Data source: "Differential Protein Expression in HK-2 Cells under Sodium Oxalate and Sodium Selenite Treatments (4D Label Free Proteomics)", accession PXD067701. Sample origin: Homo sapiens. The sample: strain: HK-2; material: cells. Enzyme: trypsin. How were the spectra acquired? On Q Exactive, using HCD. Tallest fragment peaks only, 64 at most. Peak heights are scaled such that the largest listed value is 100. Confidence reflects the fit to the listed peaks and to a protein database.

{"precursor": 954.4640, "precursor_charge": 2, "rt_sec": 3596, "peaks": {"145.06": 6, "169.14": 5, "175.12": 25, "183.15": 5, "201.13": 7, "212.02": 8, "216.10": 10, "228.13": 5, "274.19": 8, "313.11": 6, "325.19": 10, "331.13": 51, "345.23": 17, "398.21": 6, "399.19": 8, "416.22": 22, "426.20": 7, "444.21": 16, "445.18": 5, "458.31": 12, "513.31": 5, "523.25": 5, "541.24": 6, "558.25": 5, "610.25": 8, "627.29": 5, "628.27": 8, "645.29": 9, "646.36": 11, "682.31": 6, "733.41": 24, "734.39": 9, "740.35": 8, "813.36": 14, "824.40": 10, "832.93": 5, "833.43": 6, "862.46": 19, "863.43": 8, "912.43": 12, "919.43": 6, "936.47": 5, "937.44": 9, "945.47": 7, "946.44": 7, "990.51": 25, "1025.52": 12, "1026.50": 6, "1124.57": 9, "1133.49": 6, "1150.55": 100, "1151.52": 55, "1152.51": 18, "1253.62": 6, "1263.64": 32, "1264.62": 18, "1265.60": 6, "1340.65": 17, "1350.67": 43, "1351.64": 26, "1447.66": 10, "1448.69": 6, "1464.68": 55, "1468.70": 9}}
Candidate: SGADINSIC(cam)QESGMLAVR (99%)
Mods: carbamidomethylation on C9
Precursor error: +13.5 ppm
Share of listed intensity explained: 58%
Backbone bonds with an ion: 14 of 17
Protein: 26S proteasome regulatory subunit 6B (PSMC4, P43686)
Protein positions: 371-388
Protein's organism: Homo sapiens
Neutral mass: 1906.913 Da
Specificity: one end was not made by the enzyme
Fragment annotation:
  1150.55 y10
  1464.68 y13
  331.13 b4
  1350.67 y12
  1263.64 y11
  990.51 y9
  175.12 y1
  733.41 y7
  416.22 a5
  862.46 y8
  345.23 y3
  444.21 b5
  458.31 y4
  1447.66 y13-NH3
  216.10 b3
  645.29 b7
  274.19 y2
  628.27 b7-NH3
  426.20 b5-H2O
  201.13 int SI
  945.47 precursor-H2O(2+)
  145.06 b2
  313.11 b4-H2O
  541.24 b6-NH3
  627.29 b7-H2O
  558.25 b6